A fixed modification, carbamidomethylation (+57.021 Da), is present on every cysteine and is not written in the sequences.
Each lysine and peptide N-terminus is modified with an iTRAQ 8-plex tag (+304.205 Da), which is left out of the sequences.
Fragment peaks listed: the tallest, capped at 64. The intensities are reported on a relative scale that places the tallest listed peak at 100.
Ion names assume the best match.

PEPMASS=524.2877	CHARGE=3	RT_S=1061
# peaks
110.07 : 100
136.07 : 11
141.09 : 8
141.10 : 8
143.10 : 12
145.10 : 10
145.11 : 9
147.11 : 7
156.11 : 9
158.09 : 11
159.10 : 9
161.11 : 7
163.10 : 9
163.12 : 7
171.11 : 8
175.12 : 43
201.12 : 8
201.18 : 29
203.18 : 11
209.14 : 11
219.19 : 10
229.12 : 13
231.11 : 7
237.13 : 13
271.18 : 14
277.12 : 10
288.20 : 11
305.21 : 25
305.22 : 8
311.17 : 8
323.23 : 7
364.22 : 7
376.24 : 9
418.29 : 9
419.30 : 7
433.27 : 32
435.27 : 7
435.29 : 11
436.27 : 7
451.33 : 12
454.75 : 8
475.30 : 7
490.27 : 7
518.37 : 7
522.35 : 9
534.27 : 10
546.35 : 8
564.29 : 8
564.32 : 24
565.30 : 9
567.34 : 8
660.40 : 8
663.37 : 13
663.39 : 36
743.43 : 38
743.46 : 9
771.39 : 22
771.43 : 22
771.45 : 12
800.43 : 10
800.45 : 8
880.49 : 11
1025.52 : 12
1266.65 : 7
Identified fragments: 175.12 [y(1)+], 288.20 [y(2)+], 435.27 [y(3)+], 564.32 [y(4)+], 663.39 [y(5)+], 800.43 [y(6)+], 1025.52 [y(9)+], 433.27 [b(1)+], 546.35 [b(2)+], 771.43 [b(5)+], 454.75 [b(6)++], 158.09 [y(1)-NH3+], 271.18 [y(2)-NH3+], 1266.65 [b(9)-NH3+], 518.37 [a(2)+], 277.12 [EF internal], 110.07 [imm(H)]
Top hit: QLD[Dehydrated]GAHVEFLR (prob. 85%) or anything else (prob. 15%)
Modified residues: dehydration on D3
Molecular formula: C64[13C]7H111N20[15N]O19
Calculated mass: 1569.8570 Da
Matched intensity: 42%

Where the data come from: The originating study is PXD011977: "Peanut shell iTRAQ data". organism=Arachis hypogaea. Experimental condition: run type: fraction series; material: shell; extract: high-pH reversed-phase peptide fraction; itraq channels: mixed treatment conditions. Proteolysis was carried out with trypsin. Recorded on TripleTOF 5600.